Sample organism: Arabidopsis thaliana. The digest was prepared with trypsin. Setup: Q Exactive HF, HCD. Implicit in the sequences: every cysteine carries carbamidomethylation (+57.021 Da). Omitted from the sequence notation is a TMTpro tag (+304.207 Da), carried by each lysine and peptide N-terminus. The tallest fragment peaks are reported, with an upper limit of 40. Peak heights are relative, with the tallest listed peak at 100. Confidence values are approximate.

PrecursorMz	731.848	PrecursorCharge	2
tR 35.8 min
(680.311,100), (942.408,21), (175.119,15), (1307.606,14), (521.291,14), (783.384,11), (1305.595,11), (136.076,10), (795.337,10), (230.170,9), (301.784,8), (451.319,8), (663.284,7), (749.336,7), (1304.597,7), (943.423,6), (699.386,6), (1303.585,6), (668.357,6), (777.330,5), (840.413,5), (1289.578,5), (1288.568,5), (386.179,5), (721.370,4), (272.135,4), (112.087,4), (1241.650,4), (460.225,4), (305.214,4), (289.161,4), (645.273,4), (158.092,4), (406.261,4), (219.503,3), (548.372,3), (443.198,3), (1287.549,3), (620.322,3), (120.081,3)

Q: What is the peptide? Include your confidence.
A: TDFN[Deamidated]GYGNNR
Conf.: 99%

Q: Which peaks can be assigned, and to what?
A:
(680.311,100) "y_6+", (942.408,21) "y_8+", (175.119,15) "y_1+", (1307.606,14) "unassigned", (521.291,14) "b_2+", (783.384,11) "b_4+", (1305.595,11) "unassigned", (136.076,10) "imm Y", (795.337,10) "y_7+", (230.170,9) "unassigned", (301.784,8) "unassigned", (451.319,8) "unassigned", (663.284,7) "y_6-NH3+", (749.336,7) "unassigned", (1304.597,7) "unassigned", (943.423,6) "unassigned", (699.386,6) "unassigned", (1303.585,6) "unassigned", (668.357,6) "b_3+", (777.330,5) "unassigned", (840.413,5) "b_5+", (1289.578,5) "b_9+ 13C", (1288.568,5) "b_9+", (386.179,5) "y_3-NH3+", (721.370,4) "unassigned", (272.135,4) "y_2-NH3+", (112.087,4) "imm R-NH3", (1241.650,4) "unassigned", (460.225,4) "y_4+", (305.214,4) "tag ion", (289.161,4) "y_2+", (645.273,4) "unassigned", (158.092,4) "y_1-NH3+", (406.261,4) "b_1+", (219.503,3) "unassigned", (548.372,3) "unassigned", (443.198,3) "y_4-NH3+", (1287.549,3) "unassigned", (620.322,3) "unassigned", (120.081,3) "imm F"

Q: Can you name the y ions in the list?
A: y1, y2, y4, y6, y7 and y8.

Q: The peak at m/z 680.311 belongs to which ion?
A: At m/z 680.311: y_6+, corresponding to the last 6 residues (GYGNNR), charge 1+.

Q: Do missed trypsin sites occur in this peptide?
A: No, none.

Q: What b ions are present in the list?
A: b1, b2, b3, b4, b5 and b9.